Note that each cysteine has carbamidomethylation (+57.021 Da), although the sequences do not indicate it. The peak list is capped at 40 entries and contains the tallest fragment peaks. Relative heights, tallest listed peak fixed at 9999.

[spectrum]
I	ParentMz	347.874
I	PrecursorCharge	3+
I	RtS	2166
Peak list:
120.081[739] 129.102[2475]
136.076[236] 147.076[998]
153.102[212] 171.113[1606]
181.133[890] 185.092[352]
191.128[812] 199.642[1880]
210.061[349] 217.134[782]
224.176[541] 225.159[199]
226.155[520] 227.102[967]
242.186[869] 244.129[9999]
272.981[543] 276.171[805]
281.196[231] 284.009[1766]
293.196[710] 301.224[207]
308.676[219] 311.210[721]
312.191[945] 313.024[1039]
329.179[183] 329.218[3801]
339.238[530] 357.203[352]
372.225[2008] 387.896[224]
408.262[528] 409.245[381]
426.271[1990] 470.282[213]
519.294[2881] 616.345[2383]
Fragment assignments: 147.076 -> y1; 244.129 -> y2; 372.225 -> y3; 519.294 -> y4; 616.345 -> y5; 308.676 -> y5^2; 357.203 -> y6^2; 242.186 -> b2; 329.218 -> b3; 426.271 -> b4; 227.102 -> y2-17; 224.176 -> b2-18; 225.159 -> b2-17; 311.210 -> b3-18; 312.191 -> b3-17; 408.262 -> b4-18; 409.245 -> b4-17; 301.224 -> a3; 185.092 -> internal SP; 226.155 -> internal KP; 276.171 -> internal FK; 120.081 -> immonium F
Peptide: KLSPPFKPQ - confident
Backbone bonds with an ion: 7 of 8
Organism: Homo sapiens
Observed mass: 1040.600 Da
Residues whose order the peaks leave open: K1-L2

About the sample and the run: The biological source of the sample is Homo sapiens. These are HCD spectra.